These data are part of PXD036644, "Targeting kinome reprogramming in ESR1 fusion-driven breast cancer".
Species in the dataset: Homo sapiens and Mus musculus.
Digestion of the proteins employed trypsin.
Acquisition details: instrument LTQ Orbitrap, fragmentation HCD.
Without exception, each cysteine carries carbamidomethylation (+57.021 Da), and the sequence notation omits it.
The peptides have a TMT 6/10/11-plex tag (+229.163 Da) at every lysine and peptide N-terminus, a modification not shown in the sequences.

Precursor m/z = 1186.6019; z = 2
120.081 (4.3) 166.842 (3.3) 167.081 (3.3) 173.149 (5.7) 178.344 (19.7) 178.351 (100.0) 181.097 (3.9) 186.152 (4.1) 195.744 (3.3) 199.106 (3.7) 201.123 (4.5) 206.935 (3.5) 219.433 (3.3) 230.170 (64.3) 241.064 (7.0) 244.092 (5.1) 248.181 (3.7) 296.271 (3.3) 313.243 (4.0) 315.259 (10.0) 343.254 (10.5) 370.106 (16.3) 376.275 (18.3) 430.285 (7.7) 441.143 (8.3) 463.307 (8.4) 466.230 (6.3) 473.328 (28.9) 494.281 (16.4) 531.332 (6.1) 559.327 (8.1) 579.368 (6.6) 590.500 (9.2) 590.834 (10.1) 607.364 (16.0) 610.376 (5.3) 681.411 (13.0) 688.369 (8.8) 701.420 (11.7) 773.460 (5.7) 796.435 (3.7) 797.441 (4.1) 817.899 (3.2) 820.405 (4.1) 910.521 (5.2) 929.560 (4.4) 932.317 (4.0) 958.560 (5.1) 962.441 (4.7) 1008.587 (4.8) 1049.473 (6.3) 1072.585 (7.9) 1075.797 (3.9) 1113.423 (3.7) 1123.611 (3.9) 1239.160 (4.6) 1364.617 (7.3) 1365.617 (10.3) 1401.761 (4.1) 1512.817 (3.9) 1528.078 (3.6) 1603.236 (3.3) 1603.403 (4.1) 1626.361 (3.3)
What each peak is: 376.275 (y1 +K); 463.307 (y2 +S); 610.376 (y3 +F); 681.411 (y4 +A); 796.435 (y5 +D); 1008.587 (y7 +VL); 1123.611 (y8 +D); 343.254 (b1 +L); 430.285 (b2 +S); 559.327 (b3 +E); 688.369 (b4 +E); 962.441 (b6 +CN); 1049.473 (b7 +S); 1364.617 (b10 +LSD); 315.259 (a1); 531.332 (a3); 120.081 (imm. F); 230.170 (cleaved tag); 1365.617 (b10 M+1)
Best candidate: LSEECNSLSDVLDAFSK - 99%
Molecular formula: C96[13C]8H168N22[15N]2O36S
Theoretical neutral mass: 2371.1983 Da
Error: -3.8 ppm
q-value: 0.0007
Protein: FAST kinase domain-containing protein 2, mitochondrial (FASTKD2, Q9NYY8)
Position in protein: 159-175
Protein's organism: Homo sapiens